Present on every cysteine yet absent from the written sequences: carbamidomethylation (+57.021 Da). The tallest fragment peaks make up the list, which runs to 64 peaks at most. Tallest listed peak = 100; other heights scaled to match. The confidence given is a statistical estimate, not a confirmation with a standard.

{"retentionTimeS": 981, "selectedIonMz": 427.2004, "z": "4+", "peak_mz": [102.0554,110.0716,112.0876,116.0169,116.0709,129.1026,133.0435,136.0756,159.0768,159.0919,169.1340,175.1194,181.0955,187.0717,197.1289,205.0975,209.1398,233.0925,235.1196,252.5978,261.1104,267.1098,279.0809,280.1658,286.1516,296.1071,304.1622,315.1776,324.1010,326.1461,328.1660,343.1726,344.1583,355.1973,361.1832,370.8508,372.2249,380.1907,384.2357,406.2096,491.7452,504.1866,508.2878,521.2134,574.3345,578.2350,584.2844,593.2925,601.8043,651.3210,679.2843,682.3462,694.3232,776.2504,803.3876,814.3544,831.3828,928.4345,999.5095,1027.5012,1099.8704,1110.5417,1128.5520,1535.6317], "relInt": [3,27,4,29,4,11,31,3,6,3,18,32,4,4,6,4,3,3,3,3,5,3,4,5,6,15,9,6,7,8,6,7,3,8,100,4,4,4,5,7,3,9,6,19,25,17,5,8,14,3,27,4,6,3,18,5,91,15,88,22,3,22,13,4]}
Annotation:
175.1194 → y1+ +R
304.1622 → y2+ +E
361.1832 → y3+ +G
181.0955 → y3++
521.2134 → y4+ +C
261.1104 → y4++
578.2350 → y5+ +G
679.2843 → y6+ +T
324.1010 → b2+ +CY
694.3232 → b5+ +KLE
831.3828 → b6+ +H
928.4345 → b7+ +P
1027.5012 → b8+ +V
343.1726 → b8+++
1128.5520 → b9+ +T
593.2925 → b10++ +G
286.1516 → y2-H2O+
344.1583 → y3-NH3+
504.1866 → y4-NH3+
252.5978 → y4-NH3++
814.3544 → b6-NH3+
1110.5417 → b9-H2O+
584.2844 → b10-H2O++
133.0435 → a1+
296.1071 → a2+
803.3876 → a6+
999.5095 → a8+
159.0768 → internal TG
169.1340 → internal PV-CO
187.0717 → internal GE
197.1289 → internal PV
235.1196 → internal HP
267.1098 → internal EH
355.1973 → internal PVTG
380.1907 → internal LEH
508.2878 → internal KLEH
102.0554 → E immonium
110.0716 → H immonium
112.0876 → R-NH3 immonium
136.0756 → Y immonium
Putative peptide: CYKLEHPVTGCGER
Match confidence: very strong, 99%
Modified residues: only the fixed ones
Molecular formula: C71H112N22O23S2
Explained intensity: 81%
Measured neutral mass: 1704.772 Da
Stretches of unproven order: C1-Y2, K3-E5

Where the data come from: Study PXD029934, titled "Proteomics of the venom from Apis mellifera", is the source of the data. The sample originates from Apis mellifera. Sample details: material: crude venom. The peptides come from proteins digested with trypsin. Spectra from Q Exactive HF-X.